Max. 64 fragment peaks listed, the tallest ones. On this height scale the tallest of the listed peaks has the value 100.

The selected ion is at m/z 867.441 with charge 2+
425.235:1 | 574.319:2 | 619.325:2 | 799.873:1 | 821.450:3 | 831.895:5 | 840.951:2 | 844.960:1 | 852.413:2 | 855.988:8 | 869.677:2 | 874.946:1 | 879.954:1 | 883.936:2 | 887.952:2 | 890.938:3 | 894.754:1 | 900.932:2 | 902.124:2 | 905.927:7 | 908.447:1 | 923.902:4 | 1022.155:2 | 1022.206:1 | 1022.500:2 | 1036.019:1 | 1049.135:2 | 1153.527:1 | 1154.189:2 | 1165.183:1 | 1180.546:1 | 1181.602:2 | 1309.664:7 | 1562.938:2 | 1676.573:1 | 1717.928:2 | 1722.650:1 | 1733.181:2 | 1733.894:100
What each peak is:
| m/z | ion |
|---|---|
| 425.235 | b4 |
| 619.325 | y5 |
| 1181.602 | y10 |
| 1309.664 | y11 |
| 1733.894 | parent |
Putative peptide: DPVIQNFSTLPFAER (tentative)

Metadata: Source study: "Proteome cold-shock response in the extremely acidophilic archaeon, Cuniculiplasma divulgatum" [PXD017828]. The analysed material came from Cuniculiplasma divulgatum. Sample conditions: strain: S5 (JCM 30642T); material: cells; medium: modified DSMZ medium 88. Proteolytic enzyme: trypsin.